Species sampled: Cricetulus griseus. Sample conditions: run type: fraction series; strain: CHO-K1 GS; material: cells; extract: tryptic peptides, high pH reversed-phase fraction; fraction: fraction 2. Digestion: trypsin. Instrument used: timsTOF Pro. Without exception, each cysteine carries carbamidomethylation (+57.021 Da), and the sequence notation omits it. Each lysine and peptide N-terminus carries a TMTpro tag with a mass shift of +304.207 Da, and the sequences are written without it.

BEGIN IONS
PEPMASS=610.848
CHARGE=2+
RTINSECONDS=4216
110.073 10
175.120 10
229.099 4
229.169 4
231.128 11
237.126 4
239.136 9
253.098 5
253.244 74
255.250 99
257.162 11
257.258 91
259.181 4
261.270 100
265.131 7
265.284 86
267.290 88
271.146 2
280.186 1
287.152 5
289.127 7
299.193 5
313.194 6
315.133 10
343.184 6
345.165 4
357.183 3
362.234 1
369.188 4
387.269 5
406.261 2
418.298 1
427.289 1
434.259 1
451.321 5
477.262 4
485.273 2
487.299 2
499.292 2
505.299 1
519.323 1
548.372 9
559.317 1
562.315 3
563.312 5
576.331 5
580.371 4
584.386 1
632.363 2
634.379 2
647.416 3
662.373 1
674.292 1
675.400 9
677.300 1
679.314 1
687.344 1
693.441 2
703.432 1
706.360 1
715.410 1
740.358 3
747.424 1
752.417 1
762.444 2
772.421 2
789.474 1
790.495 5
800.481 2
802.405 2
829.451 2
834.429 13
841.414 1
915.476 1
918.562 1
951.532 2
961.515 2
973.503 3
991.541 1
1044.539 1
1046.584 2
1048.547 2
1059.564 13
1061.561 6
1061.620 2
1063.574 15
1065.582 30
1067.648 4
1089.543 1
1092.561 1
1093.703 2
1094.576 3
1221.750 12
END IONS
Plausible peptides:
- SGGGVGDVLR	probable
Monoisotopic mass: 1219.6845 Da | Explained intensity: 5% | Measured neutral mass: 1219.681 Da
Fragment ions: 175.120 = y(1), 387.269 = y(3), 485.273 = y(4)-NH3, 559.317 = y(5), 563.312 = b(4), 634.379 = a(5), 662.373 = b(5), 715.410 = y(7), 772.421 = y(8), 829.451 = y(9), 834.429 = b(7), 915.476 = b(8)-H2O, 1046.584 = b(9)